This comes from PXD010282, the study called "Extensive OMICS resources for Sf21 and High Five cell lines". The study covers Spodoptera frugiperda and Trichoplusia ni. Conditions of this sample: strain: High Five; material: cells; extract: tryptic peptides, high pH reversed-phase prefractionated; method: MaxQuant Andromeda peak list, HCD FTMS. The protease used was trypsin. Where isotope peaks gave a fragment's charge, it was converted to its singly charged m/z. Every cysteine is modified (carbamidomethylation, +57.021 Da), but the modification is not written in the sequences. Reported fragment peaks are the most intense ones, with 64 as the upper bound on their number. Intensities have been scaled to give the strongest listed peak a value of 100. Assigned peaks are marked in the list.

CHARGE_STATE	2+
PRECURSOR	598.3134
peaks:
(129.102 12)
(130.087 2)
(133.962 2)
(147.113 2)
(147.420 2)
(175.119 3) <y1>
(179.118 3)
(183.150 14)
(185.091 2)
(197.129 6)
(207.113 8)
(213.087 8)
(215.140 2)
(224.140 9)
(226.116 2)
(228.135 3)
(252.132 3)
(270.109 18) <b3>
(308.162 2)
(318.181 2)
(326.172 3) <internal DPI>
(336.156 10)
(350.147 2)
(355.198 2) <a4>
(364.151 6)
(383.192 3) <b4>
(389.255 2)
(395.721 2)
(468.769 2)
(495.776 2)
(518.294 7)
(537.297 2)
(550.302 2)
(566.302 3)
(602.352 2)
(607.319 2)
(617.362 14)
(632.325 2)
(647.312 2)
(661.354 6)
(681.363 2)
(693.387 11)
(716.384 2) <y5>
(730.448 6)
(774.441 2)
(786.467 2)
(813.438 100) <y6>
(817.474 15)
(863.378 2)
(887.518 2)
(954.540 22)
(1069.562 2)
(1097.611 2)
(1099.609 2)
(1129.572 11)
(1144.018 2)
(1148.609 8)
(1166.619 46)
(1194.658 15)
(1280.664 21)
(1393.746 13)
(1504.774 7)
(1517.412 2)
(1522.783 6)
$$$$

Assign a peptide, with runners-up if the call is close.
GDPIPNIQWR
Confidence: probable